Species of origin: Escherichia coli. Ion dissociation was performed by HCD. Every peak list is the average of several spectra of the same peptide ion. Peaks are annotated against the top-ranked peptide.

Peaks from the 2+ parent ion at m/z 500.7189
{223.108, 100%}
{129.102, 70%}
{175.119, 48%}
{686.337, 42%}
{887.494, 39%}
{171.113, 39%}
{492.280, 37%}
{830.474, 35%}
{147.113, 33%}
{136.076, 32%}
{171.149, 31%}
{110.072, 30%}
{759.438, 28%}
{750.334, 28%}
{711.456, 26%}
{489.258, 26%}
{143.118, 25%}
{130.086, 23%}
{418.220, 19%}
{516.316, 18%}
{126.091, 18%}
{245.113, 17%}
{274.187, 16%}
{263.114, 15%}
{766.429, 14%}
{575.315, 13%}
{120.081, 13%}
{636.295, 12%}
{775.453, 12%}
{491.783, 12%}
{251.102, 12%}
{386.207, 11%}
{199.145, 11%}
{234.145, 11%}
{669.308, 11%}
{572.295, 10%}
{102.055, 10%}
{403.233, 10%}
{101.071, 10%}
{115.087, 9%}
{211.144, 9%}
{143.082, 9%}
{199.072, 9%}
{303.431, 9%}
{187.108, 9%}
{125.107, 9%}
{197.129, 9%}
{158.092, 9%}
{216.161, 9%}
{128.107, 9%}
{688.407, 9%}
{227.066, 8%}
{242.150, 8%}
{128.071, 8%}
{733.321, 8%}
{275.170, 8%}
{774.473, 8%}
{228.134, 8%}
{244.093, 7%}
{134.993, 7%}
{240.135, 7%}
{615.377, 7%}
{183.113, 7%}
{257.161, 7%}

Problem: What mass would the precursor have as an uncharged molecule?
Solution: Result 999.423 Da; calc: (m/z − 1.00728) × 2.

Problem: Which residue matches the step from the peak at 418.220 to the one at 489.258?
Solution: The spacing comes out at 71.038. That corresponds to alanine (A), residue mass 71.037.

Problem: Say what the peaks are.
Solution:
y1 +R 175.119
y3 +GW 418.220
y4 +A 489.258
y5 +M(+15.99) 636.295
y6 +N 750.334
b2 +SY 251.102
y1-NH3 158.092
y5-CH4SO 572.295
y6-CH4SO 686.337
a2 223.108
imm. Y 136.076

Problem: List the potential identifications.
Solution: SYNM(+15.99)AGWR
Certainty: 0.99

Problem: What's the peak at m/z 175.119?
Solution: The peak at m/z 175.119 is the ion y1, which here means the last residue (R), charge 1+.